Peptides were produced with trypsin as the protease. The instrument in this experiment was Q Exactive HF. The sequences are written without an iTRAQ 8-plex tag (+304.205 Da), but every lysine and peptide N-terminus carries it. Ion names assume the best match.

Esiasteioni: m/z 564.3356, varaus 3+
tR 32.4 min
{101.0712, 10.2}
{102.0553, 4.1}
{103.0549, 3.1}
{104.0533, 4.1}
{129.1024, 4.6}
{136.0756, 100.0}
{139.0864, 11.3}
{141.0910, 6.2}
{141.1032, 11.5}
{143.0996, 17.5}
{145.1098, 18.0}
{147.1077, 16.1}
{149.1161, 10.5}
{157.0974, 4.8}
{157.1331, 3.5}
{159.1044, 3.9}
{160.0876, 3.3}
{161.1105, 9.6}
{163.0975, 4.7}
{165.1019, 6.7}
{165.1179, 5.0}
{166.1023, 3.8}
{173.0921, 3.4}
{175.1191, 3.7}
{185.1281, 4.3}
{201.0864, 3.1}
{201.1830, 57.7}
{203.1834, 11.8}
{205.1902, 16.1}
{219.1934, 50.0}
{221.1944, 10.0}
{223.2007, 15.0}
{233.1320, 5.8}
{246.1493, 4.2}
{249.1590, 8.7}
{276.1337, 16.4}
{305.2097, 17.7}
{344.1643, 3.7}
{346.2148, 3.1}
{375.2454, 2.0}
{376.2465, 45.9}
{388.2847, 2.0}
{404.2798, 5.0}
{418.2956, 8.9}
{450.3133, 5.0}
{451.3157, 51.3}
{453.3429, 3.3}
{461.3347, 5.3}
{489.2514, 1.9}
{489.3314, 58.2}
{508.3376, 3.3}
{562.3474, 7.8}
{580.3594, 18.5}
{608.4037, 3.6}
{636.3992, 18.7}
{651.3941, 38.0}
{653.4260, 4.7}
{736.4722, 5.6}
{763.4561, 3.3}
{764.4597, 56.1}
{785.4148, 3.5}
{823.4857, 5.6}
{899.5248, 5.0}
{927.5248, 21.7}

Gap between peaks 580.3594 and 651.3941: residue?
Subtraction gives 71.0347, which matches the residue mass of alanine (A) (71.0371).

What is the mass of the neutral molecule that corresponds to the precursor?
1689.985 Da, calculated as (m/z − 1.00728) × 3.

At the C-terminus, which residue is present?
Lysine [K].

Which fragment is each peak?
451.3157 [y1 +K], 580.3594 [y2 +E], 651.3941 [y3 +A], 376.2465 [b1 +A], 489.3314 [b2 +I], 636.3992 [b3 +F], 764.4597 [b4 +Q], 927.5248 [b5 +Y], 562.3474 [y2-H2O], 461.3347 [a2], 608.4037 [a3], 899.5248 [a5], 157.1331 [internal IA-CO], 173.0921 [internal AE-CO], 185.1281 [internal IA], 201.0864 [internal AE], 276.1337 [internal FQ], 101.0712 [Q immonium], 102.0553 [E immonium], 136.0756 [Y immonium], 305.2097 [cleaved tag]

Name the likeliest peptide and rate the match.
AIFQYIAEK (0.99)

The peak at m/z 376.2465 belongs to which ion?
The peak at m/z 376.2465 belongs to b1, i.e. the first residue (A), charge 1+.

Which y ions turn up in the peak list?
y1, y2 and y3.

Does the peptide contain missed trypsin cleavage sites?
No site was missed.